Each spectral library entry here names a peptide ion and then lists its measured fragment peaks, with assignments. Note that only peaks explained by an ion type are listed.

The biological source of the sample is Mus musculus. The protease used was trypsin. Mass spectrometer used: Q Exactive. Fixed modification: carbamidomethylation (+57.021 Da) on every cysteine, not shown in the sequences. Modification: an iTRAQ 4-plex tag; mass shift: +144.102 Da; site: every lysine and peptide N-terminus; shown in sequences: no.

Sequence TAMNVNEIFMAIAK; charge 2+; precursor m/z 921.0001
120.081 | 15% [imm. F]
145.109 | 21% [intact tag]
214.119 | 5% [internal-NV]
218.162 | 24% [a1]
244.093 | 13% [internal-NE]
246.157 | 29% [b1]
279.116 | 9% [internal-FM]
289.198 | 8% [a2]
291.215 | 73% [y1]
317.194 | 42% [b2]
350.153 | 10% [internal-FMA]
357.177 | 14% [internal-NEI]
362.252 | 82% [y2]
420.240 | 23% [a3]
448.235 | 36% [b3]
457.204 | 7% [internal-NVNE]
475.337 | 32% [y3]
525.295 | 33% [y8-17^2+]
534.283 | 12% [a4]
546.374 | 31% [y4]
562.278 | 100% [b4]
633.353 | 9% [a5]
661.348 | 34% [b5]
677.414 | 21% [y5]
758.364 | 5% [b6-17]
775.390 | 21% [b6]
824.483 | 25% [y6]
876.438 | 6% [a7]
887.408 | 8% [b7-17]
904.433 | 45% [b7]
937.567 | 10% [y7]
1000.494 | 5% [b8-17]
1017.516 | 21% [b8]
1164.585 | 8% [b9]
1180.650 | 7% [y9]
ID confidence: 0.99